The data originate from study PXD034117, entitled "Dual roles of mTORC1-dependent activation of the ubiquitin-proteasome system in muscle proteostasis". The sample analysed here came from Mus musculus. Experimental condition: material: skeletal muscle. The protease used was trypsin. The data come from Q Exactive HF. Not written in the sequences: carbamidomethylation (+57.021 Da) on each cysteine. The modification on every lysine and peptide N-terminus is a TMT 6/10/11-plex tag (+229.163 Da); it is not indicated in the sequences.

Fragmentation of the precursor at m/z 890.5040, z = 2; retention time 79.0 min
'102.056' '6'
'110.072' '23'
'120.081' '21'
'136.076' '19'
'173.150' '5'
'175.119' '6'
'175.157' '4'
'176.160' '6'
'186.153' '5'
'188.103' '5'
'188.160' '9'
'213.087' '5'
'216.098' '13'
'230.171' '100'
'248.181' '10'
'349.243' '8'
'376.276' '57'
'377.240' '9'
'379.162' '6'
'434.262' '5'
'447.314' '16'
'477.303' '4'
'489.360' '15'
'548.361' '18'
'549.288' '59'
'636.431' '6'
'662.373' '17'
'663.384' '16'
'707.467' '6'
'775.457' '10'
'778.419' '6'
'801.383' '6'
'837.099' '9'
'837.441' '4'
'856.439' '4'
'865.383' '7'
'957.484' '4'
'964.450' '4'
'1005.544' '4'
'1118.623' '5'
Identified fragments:
y1 376.276
y2 447.314
y3 548.361
y4 663.384
y5 778.419
y7 1005.544
y8 1118.623
b1 377.240
b2 434.262
b3 549.288
b4 662.373
b5 775.457
a1 349.243
imm. F 120.081
intact tag 230.171
ID: FGDLLNIDDTAK - high, 99%
Formula: C74[13C]8H132N16[15N]2O25
Calculated monoisotopic mass: 1778.9820 Da
Mass error: +6.4 ppm
Explained intensity: 65%
Cleavages seen: 10 of 11
Order not shown by the fragments: N6-I7